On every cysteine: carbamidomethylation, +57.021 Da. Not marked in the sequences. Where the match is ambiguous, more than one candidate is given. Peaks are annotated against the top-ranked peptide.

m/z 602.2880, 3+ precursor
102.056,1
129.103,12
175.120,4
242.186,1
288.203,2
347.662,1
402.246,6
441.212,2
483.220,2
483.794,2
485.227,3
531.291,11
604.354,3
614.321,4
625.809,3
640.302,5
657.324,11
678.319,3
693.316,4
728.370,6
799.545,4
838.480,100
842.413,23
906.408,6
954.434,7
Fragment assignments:
- y1 +R, 175.120
- y2 +L, 288.203
- y3 +N, 402.246
- y4 +E, 531.291
- y5 +M[Oxidation], 678.319
- y7 +NN, 906.408
- b2 +LK, 242.186
- b6, 657.324
- y6-CH4SO, 728.370
- y7-CH4SO, 842.413
- b6-NH3, 640.302
- b12-H2O(2+), 693.316
- immonium E, 102.056
Candidate peptides: {"LKDGENLENNM[Oxidation]ENLR": 0.99}
PTMs: oxidation on M11
Molecular formula: C72H121N23O29S
Backbone bonds with an ion: 8 of 14
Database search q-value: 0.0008
Measured neutral mass: 1803.842 Da
Residues whose order the peaks leave open: L1-K2, D3-N6, L7-E8

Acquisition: Protease: trypsin.